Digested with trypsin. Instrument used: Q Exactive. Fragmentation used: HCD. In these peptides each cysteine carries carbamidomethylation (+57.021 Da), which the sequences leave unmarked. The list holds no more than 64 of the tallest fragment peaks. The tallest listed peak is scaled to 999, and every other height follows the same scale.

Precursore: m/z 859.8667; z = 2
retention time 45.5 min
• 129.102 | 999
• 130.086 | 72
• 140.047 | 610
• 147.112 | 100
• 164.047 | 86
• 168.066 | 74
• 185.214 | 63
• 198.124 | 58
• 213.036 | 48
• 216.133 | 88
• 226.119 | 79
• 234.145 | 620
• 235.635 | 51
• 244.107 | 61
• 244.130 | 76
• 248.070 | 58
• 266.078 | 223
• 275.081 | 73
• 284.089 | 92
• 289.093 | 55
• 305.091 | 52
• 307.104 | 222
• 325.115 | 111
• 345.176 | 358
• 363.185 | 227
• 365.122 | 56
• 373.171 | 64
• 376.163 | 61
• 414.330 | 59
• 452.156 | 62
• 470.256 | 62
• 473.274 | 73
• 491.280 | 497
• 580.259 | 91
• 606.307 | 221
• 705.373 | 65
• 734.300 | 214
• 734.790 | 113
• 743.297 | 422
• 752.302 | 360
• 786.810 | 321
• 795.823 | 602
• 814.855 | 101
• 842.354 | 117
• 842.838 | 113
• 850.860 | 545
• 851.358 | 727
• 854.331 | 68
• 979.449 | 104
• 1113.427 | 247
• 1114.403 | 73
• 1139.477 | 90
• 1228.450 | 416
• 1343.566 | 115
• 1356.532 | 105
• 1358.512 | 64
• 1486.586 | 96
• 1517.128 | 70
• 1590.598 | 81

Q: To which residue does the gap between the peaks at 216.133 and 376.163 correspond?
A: The gap comes to 160.030. The residue that fits is cysteine (C) with carbamidomethylation, residue mass 160.031.

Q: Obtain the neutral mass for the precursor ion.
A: It is 1717.719 Da, since (m/z − 1.00728) × 2 gives that value.

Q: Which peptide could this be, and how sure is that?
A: KSCGFCNCVDKESK 0.99

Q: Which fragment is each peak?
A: 147.11 y1 +K, 234.15 y2 +S, 363.19 y3 +E, 491.28 y4 +K, 606.31 y5 +D, 705.37 y6 +V, 979.45 y8 +NC, 1139.48 y9 +C, 1343.57 y11 +GF, 752.30 y12²⁺ +C, 795.82 y13²⁺ +S, 216.13 b2 +KS, 376.16 b3 +C, 580.26 b5 +GF, 854.33 b7 +CN, 1113.43 b9 +CV, 1228.45 b10 +D, 1356.53 b11 +K, 743.30 b12²⁺ +E, 786.81 b13²⁺ +S, 129.10 y1-H2O, 130.09 y1-NH3, 345.18 y3-H2O, 473.27 y4-H2O, 1486.59 y12-NH3, 198.12 b2-H2O, 734.30 b12-H2O²⁺, 734.79 b12-NH3²⁺, 850.86 prec-H2O²⁺, 851.36 prec-NH3²⁺, 244.13 internal DK, 248.07 internal SC, 275.08 internal CN, 305.09 internal SCG, 373.17 internal DKE, 452.16 internal SCGF

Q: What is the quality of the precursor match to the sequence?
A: The mass error is -2.0 ppm, as the calculated m/z is 859.8684.

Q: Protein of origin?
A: ShKT domain-containing protein (NEMVEDRAFT_v1g238243, A7RH73), residues 59 to 72.

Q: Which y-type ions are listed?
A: y1, y2, y3, y4, y5, y6, y8, y9, y11, y12 and y13.

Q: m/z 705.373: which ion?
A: m/z 705.373: y6, the last 6 residues (VDKESK), charge 1+.